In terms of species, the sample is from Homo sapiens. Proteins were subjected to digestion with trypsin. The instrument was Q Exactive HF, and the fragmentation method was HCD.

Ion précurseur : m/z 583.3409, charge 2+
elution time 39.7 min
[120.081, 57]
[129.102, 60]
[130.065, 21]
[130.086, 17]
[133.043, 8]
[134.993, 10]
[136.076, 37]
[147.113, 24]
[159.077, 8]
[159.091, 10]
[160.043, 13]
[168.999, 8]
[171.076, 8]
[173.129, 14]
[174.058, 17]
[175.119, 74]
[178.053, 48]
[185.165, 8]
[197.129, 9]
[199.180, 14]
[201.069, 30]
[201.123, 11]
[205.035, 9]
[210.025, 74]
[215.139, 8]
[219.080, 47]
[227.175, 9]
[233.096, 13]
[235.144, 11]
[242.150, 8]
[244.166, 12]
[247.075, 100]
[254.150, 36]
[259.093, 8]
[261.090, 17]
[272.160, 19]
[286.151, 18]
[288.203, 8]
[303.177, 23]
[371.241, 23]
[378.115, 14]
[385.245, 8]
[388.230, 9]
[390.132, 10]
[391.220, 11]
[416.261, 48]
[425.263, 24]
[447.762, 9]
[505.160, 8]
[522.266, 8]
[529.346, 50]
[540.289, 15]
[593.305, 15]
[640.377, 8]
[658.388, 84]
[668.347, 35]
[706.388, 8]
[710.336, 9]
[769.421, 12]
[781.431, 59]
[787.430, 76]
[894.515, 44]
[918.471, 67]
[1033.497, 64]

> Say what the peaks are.
b2 159.08 | y1 175.12 | a3 244.17 | b3-H2O 254.15 | b3 272.16 | y2 288.20 | b4 385.25 | y6²⁺ 391.22 | y3 425.26 | y7²⁺ 447.76 | y4 540.29 | y5 668.35 | y6 781.43 | y7 894.52

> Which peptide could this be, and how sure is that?
ASILLQDHIR
Probability: 99%

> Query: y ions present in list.
y1, y2, y3, y4, y5, y6 and y7.

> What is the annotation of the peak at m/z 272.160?
The peak at m/z 272.160 comes from b3, that is, the first 3 residues (ASI), charge 1+.

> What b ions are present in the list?
b2, b3 and b4.

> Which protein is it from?
Atlastin-3 (ATL3, Q6DD88), residues 47 to 56.